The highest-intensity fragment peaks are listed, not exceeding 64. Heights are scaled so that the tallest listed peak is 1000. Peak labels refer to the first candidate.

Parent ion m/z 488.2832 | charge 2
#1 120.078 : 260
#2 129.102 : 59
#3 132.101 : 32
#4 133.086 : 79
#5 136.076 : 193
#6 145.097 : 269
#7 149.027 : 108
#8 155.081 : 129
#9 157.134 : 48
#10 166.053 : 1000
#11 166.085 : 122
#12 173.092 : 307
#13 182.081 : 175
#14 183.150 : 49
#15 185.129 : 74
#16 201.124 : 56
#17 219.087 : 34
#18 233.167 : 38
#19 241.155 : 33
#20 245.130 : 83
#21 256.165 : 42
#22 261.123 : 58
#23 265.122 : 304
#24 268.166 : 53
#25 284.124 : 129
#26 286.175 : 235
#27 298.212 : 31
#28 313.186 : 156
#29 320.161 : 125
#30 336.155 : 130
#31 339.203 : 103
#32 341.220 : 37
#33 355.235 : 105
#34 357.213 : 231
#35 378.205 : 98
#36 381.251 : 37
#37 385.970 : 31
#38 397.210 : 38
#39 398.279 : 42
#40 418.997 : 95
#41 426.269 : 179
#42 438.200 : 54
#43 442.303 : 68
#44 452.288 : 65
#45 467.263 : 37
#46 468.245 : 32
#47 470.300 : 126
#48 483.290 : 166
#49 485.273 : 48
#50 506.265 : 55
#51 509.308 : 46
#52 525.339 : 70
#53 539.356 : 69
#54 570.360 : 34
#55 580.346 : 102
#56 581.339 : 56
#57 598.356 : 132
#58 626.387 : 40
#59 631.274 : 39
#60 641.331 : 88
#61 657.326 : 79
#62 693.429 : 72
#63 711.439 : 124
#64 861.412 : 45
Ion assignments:
145.097,a2
155.081,b2-H2O
157.134,int AL-CO
166.053,y1
173.092,b2
185.129,int AL
201.124,y2-CH4SO
256.165,int ALA
265.122,y2
268.166,b3-H2O
286.175,b3
298.212,int LAL
313.186,int ALQ
339.203,b4-H2O
341.220,int QLV
355.235,int LQL
357.213,b4
378.205,y3
426.269,int LALQ
442.303,a5
452.288,b5-H2O
470.300,b5
506.265,y4
570.360,a6
580.346,b6-H2O
598.356,b6
626.387,y6-CH4SO
693.429,b7-H2O
711.439,b7
Call: TALALQLVM[Oxidation]
ID confidence: secure, 99%
Molecular formula: C43H78N10O13S | Calculated monoisotopic mass: 974.5471 Da | Explained intensity: 61% | Cleavages seen: 7 of 8 | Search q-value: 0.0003 | Source protein: Nurim (NRM, Q8IXM6) | Protein positions: 105-113 | Species: Homo sapiens | Observed mass: 974.552 Da | Residues whose order the peaks leave open: T1-A2

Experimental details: organism=Homo sapiens. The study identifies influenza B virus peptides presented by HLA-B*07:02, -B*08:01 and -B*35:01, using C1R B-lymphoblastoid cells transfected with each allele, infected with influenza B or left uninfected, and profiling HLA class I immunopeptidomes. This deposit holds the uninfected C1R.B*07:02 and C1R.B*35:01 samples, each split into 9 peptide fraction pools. Experimental condition: strain: C1R.B*35:01; material: B-lymphoblastoid cells; genotype: transfected with HLA-B*35:01; treatment: uninfected; extract: HLA class I peptides immunopurified with W6/32 antibody; fraction: pool 8. The peptides were analyzed without enzymatic digestion. These spectra were measured on Q Exactive.